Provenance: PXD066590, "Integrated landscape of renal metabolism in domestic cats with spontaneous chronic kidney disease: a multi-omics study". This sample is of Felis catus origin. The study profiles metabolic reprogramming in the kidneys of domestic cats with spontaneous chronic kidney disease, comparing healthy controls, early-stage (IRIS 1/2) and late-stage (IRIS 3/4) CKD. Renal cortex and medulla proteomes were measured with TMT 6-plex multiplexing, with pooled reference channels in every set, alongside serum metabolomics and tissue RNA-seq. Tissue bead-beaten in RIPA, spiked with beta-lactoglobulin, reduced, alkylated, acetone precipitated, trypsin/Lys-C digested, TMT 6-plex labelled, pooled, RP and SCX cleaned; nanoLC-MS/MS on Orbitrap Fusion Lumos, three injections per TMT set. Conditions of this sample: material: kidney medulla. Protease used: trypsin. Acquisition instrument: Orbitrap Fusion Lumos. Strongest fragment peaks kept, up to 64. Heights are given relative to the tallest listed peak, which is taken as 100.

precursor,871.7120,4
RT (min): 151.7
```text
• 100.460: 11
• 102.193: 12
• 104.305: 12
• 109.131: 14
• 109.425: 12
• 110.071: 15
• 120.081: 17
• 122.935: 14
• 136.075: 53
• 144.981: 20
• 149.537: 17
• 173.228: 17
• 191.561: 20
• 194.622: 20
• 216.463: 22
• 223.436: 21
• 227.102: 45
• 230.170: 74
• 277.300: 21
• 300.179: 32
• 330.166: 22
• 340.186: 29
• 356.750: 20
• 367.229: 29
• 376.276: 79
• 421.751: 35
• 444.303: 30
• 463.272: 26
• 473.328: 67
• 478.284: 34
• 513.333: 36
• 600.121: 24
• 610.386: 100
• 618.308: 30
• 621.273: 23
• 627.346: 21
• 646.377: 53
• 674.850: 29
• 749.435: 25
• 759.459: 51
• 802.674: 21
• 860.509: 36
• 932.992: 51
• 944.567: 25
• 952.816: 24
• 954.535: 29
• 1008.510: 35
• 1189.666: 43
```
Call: [+229.1629]-TFPALTTLDLSDNPGLGEDGLTAALC[+57.0215]PHK[+229.1629] isolated at M+1 (confidence 90%)
PTMs: a TMT 6/10/11-plex tag on the N-terminus, carbamidomethylation on C26 and a TMT 6/10/11-plex tag on K29 | Theoretical neutral mass: 3481.8169 Da | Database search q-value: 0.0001 | Protein: Monocyte differentiation antigen CD14 (CD14, A0ABI8A484) | Residues: 192-220 | Measured neutral mass: 3482.819 Da (M+1 peak) | Stretches of unproven order: T1-F2, P3-A4, T7-D9, L10-N13, P14-A23, A24-C26
Annotated peaks: 110.07 = imm(H) | 120.08 = imm(F) | 230.17 = tag ion | 330.17 = internal TLD | 376.28 = y1 | 478.28 = b2 | 513.33 = y2 | 610.39 = y3 | 646.38 = b4 | 759.46 = b5 | 860.51 = b6 | 932.99 = y16++ | 954.54 = y6 | 1189.67 = b9